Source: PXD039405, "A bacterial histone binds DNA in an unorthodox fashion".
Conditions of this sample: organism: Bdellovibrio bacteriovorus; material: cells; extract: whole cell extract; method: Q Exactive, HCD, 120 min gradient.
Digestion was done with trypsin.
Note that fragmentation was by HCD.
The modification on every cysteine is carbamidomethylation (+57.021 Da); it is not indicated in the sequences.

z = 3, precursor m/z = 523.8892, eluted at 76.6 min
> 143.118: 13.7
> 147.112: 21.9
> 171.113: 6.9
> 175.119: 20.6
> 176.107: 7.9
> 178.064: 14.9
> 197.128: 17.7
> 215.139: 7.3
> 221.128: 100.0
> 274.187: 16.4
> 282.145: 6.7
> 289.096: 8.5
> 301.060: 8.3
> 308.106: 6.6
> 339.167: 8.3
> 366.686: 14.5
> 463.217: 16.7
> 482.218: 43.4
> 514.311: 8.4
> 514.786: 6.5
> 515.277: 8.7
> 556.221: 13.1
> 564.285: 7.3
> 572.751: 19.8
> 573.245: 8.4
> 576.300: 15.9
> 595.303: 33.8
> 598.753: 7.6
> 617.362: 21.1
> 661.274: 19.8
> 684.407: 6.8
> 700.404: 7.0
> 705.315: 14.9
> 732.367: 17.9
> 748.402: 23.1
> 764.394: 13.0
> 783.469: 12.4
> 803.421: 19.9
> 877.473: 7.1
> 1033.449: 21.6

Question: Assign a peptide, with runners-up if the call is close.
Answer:
- TFCQDDAHIFCR: 99%

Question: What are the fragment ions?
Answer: 221.128 (a2); 482.218 (y3); 595.303 (y4); 1033.449 (y8); 175.119 (y1); 572.751 (y9-NH3(2+)); 661.274 (y10(2+)); 732.367 (y5); 366.686 (y5(2+)); 289.096 (internal CQ); 308.106 (internal FC)

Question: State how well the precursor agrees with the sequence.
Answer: Referenced to the computed m/z of 523.8906, the error is -2.7 ppm.

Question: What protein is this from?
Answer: Threonine--tRNA ligase (thrS, Q6MML0, Bdellovibrio bacteriovorus), residues 386 to 397.

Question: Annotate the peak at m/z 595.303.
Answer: At m/z 595.303: y4, corresponding to the last 4 residues (IFCR), charge 1+.

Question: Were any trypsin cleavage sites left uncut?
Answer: None present.